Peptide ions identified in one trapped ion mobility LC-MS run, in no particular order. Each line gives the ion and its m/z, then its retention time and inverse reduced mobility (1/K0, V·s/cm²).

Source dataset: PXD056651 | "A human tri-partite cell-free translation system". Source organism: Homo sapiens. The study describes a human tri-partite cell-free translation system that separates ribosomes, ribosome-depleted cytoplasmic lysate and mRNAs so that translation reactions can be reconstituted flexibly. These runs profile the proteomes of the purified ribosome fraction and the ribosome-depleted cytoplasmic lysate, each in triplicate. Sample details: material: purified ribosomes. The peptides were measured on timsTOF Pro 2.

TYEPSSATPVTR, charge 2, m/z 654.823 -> 1/K0 0.906, RT 30.2 min
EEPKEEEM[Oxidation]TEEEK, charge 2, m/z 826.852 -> 1/K0 1.067, RT 9.8 min
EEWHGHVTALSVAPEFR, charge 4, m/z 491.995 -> 1/K0 0.828, RT 62.7 min
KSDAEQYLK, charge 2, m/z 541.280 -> 1/K0 0.868, RT 18.7 min
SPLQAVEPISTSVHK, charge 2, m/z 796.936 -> 1/K0 1.071, RT 53.9 min
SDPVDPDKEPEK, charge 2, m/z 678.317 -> 1/K0 0.931, RT 16.0 min
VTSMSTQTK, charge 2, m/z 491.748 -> 1/K0 0.801, RT 10.6 min
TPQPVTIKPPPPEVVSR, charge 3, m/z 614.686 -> 1/K0 0.829, RT 56.3 min
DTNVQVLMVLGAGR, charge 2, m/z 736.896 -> 1/K0 0.985, RT 92.1 min
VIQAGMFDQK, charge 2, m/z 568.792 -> 1/K0 0.900, RT 47.1 min
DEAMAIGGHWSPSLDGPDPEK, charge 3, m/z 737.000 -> 1/K0 0.997, RT 71.4 min
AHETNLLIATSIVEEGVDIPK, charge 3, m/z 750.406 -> 1/K0 1.036, RT 95.1 min
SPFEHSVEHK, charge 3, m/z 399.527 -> 1/K0 0.690, RT 12.5 min
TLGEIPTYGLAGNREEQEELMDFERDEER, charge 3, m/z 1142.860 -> 1/K0 1.242, RT 83.4 min
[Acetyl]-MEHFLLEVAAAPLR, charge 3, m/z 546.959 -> 1/K0 0.820, RT 105.0 min
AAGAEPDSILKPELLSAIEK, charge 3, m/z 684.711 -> 1/K0 0.851, RT 88.5 min
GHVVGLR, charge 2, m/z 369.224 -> 1/K0 0.732, RT 14.1 min
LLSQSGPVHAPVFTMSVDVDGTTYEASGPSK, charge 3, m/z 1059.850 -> 1/K0 1.084, RT 85.5 min
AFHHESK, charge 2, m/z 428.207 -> 1/K0 0.763, RT 0.6 min
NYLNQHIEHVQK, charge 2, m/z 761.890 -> 1/K0 1.049, RT 23.7 min
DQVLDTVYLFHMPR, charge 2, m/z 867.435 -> 1/K0 1.140, RT 94.4 min
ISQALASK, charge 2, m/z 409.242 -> 1/K0 0.740, RT 15.7 min
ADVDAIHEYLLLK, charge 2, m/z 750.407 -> 1/K0 1.062, RT 79.0 min
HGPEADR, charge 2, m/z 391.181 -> 1/K0 0.714, RT 2.5 min
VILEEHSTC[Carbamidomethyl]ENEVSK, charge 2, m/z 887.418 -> 1/K0 1.101, RT 28.0 min
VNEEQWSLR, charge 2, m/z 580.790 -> 1/K0 0.888, RT 45.4 min
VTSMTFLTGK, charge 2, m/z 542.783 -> 1/K0 0.854, RT 60.6 min
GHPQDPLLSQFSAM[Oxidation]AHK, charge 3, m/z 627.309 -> 1/K0 0.933, RT 52.0 min
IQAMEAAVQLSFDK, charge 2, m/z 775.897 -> 1/K0 1.026, RT 79.3 min
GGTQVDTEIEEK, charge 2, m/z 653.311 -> 1/K0 0.961, RT 27.4 min
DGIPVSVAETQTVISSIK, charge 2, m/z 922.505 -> 1/K0 1.130, RT 94.3 min
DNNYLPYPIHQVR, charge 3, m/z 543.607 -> 1/K0 0.749, RT 63.1 min
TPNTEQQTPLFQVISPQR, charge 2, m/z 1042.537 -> 1/K0 1.166, RT 81.2 min
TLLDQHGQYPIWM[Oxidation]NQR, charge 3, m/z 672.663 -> 1/K0 0.846, RT 65.0 min
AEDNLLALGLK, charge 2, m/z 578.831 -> 1/K0 0.897, RT 78.2 min
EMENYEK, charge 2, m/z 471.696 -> 1/K0 0.802, RT 12.7 min
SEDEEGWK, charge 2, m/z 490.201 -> 1/K0 0.794, RT 17.0 min
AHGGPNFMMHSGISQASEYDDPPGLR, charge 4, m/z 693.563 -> 1/K0 0.961, RT 62.2 min
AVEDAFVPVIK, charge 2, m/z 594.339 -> 1/K0 0.924, RT 75.7 min
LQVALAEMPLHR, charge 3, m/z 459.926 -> 1/K0 0.786, RT 69.2 min
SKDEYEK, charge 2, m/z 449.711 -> 1/K0 0.777, RT 3.6 min
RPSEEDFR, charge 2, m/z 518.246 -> 1/K0 0.842, RT 13.6 min
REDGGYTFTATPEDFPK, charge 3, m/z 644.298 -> 1/K0 0.932, RT 62.0 min
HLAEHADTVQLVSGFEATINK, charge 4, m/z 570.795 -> 1/K0 0.884, RT 72.7 min
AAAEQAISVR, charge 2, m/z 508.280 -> 1/K0 0.817, RT 27.3 min
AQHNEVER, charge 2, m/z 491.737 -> 1/K0 0.802, RT 6.9 min
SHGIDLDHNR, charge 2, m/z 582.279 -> 1/K0 0.874, RT 13.6 min
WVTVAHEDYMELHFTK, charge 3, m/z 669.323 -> 1/K0 0.917, RT 69.8 min
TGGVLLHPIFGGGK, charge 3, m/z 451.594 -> 1/K0 0.809, RT 65.7 min
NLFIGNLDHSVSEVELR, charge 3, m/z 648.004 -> 1/K0 0.900, RT 82.9 min
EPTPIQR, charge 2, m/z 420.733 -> 1/K0 0.756, RT 18.1 min
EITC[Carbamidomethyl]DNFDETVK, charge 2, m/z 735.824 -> 1/K0 0.999, RT 45.5 min
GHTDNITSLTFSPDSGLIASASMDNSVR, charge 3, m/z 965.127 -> 1/K0 1.012, RT 87.4 min
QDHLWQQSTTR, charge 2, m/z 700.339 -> 1/K0 0.960, RT 23.7 min
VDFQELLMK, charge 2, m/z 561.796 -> 1/K0 0.893, RT 85.8 min
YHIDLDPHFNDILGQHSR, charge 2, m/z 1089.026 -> 1/K0 1.181, RT 73.8 min
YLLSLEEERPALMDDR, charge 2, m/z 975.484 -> 1/K0 1.187, RT 76.3 min
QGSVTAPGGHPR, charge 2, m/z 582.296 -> 1/K0 0.863, RT 10.3 min
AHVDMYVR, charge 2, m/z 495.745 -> 1/K0 0.831, RT 24.5 min
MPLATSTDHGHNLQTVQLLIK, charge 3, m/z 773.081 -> 1/K0 0.973, RT 70.8 min
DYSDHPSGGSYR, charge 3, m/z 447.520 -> 1/K0 0.789, RT 14.5 min
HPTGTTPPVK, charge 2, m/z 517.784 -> 1/K0 0.858, RT 11.6 min
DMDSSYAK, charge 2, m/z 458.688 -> 1/K0 0.786, RT 15.7 min
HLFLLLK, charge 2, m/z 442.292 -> 1/K0 0.843, RT 71.5 min
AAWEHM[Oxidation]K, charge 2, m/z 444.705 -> 1/K0 0.793, RT 9.8 min
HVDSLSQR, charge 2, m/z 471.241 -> 1/K0 0.793, RT 9.7 min
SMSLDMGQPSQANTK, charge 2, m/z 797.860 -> 1/K0 1.017, RT 44.1 min
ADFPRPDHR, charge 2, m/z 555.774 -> 1/K0 0.848, RT 16.7 min